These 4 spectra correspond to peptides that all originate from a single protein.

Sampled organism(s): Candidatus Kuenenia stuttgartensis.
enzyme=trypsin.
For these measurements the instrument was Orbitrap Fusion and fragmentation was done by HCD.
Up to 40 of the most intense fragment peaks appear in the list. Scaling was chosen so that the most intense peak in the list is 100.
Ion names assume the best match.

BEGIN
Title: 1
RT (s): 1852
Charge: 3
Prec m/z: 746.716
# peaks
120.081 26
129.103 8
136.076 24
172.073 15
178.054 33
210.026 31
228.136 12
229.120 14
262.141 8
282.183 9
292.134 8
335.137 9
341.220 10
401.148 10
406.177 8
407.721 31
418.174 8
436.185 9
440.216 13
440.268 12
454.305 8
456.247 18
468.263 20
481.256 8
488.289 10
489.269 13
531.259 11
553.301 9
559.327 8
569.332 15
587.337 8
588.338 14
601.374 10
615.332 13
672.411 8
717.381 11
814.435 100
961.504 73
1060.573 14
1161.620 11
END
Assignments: 120.081 (imm. F), 129.103 (y1-H2O+), 136.076 (imm. Y), 172.073 (b2+), 228.136 (internal NI), 229.120 (internal EV), 262.141 (y2+), 335.137 (b3+), 407.721 (y7++), 418.174 (b4-H2O+), 436.185 (b4+), 440.216 (internal PEVN), 456.247 (internal EVNI), 481.256 (y8++), 489.269 (y4+), 531.259 (b5-H2O+), 553.301 (internal PEVNI), 588.338 (y5+), 717.381 (y6+), 814.435 (y7+), 961.504 (y8+), 1060.573 (y9+), 1161.620 (y10+)
Ranking:
- GNYTLGLTEQTVFPEVNIDK, probability 0.99

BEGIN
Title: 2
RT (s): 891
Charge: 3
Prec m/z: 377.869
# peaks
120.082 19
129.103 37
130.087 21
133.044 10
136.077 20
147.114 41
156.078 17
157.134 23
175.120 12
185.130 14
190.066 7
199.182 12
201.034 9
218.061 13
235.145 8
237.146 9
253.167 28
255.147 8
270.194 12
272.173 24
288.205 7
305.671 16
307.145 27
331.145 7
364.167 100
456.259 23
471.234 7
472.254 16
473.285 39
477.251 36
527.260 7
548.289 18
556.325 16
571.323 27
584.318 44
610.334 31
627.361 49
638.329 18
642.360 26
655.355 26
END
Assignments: 129.103 (y1-H2O+), 130.087 (y1-NH3+), 133.044 (imm. C(cam)), 147.114 (y1+), 157.134 (internal AI-CO), 185.130 (internal AI), 190.066 (internal GC[Carbamidomethyl]-CO), 218.061 (internal GC[Carbamidomethyl]), 253.167 (b2-NH3+), 270.194 (b2+), 307.145 (y2+), 331.145 (internal IGC[Carbamidomethyl]), 364.167 (y3+), 456.259 (b4+), 471.234 (internal REGQ), 477.251 (y4+), 548.289 (y5+), 556.325 (a5+), 584.318 (b5+), 627.361 (a6+), 638.329 (b6-NH3+), 655.355 (b6+)
Ranking:
- LREGQAIGC[Carbamidomethyl]K, probability 0.99

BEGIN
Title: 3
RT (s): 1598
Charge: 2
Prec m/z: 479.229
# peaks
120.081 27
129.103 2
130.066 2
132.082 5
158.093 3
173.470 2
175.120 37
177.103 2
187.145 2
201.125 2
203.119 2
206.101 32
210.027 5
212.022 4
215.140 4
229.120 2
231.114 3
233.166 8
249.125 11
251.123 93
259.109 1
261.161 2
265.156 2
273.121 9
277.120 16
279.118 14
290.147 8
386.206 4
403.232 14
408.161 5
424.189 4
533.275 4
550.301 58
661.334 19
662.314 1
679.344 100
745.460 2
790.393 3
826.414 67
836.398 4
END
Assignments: 120.081 (imm. F), 158.093 (y1-NH3+), 175.120 (y1+), 201.125 (internal ID-CO), 229.120 (internal ID), 233.166 (internal FI-CO), 249.125 (internal FE-CO), 251.123 (a2+), 259.109 (internal FE-H2O), 261.161 (internal FI), 273.121 (y2-NH3+), 277.120 (internal FE), 279.118 (b2+), 290.147 (y2+), 386.206 (y3-NH3+), 403.232 (y3+), 408.161 (b3+), 424.189 (internal FEF), 533.275 (y4-NH3+), 550.301 (y4+), 661.334 (y5-H2O+), 662.314 (y5-NH3+), 679.344 (y5+), 826.414 (y6+)
Ranking:
- MFEFIDR, probability 0.99

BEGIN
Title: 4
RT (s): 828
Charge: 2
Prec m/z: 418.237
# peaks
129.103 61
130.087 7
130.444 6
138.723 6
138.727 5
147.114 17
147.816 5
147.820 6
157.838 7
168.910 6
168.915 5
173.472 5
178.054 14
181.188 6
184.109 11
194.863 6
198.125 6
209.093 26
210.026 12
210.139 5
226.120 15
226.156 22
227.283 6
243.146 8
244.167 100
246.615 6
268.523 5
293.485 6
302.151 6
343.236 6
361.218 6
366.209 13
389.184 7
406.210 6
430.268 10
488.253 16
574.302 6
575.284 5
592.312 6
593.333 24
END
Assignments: 129.103 (y1-H2O+), 130.087 (y1-NH3+), 147.114 (y1+), 226.120 (b2-NH3+), 226.156 (y2-H2O+), 243.146 (b2+), 244.167 (y2+), 343.236 (y3+), 361.218 (y6++), 389.184 (b3-NH3+), 406.210 (b3+), 430.268 (y4+), 574.302 (b5-H2O+), 575.284 (b5-NH3+), 592.312 (b5+), 593.333 (y5+)
Ranking:
- NKYSVPK, probability 0.99

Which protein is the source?
Large ribosomal subunit protein uL5 (rplE, Q1Q145, Kuenenia stuttgartiensis).

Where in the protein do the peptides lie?
NKYSVPK (32-38), LREGQAIGCK (87-96), MFEFIDR (104-110), GNYTLGLTEQTVFPEVNIDK (134-153).

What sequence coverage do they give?
Sequence coverage is 23% (44 of 188 residues).